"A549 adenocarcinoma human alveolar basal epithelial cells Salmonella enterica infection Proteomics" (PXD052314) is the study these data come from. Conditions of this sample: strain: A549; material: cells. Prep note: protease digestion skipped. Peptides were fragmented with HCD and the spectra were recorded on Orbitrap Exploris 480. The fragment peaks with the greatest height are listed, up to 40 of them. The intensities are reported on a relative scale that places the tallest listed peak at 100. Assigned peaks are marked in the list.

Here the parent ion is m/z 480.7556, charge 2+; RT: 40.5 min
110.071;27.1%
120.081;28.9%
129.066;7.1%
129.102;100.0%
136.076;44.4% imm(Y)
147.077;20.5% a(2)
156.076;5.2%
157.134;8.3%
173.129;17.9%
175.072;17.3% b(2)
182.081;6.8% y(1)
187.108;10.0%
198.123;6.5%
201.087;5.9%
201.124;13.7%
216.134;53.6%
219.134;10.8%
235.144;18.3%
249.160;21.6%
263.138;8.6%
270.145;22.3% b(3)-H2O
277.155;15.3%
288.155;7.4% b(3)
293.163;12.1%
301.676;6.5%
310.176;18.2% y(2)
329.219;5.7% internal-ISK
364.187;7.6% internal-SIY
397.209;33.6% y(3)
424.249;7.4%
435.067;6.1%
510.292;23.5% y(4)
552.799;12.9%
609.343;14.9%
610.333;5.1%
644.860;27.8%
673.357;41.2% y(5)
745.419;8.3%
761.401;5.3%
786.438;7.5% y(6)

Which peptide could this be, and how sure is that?
#1 SSIYISKY	99%

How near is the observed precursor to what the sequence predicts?
The error is +0.3 ppm relative to the theoretical m/z of 480.7555.

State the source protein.
UDP-glucose 6-dehydrogenase (UGDH, O60701, Homo sapiens), residues 349 to 356.

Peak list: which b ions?
b2 and b3.